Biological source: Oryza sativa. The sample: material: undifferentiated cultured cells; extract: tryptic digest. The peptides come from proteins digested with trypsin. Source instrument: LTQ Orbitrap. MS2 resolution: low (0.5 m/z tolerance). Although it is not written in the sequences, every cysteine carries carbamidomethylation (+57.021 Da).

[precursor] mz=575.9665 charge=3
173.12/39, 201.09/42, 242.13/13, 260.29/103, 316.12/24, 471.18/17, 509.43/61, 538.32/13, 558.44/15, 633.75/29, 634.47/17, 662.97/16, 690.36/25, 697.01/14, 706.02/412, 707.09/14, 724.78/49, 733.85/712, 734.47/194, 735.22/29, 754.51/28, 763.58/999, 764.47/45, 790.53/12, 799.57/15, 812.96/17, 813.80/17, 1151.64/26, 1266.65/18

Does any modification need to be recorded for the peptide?
No, none.

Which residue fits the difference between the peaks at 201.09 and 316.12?
The residue matching the gap of 115.03 is aspartate (D), residue mass 115.03.

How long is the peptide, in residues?
Peptide length = 14 residues.

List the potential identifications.
TVDPFAKKDWYDIK - secure

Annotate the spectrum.
- y12++, 763.58
- b12++, 733.85
- y11++, 706.02
- y2, 260.29
- y12+++, 509.43
- b12-H2O++, 724.78
- b2, 201.09
- a2, 173.12
- y12-H2O++, 754.51
- b3, 316.12
- y4, 538.32

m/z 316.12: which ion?
The signal at m/z 316.12 corresponds to b3, namely the first 3 residues (TVD), charge 1+.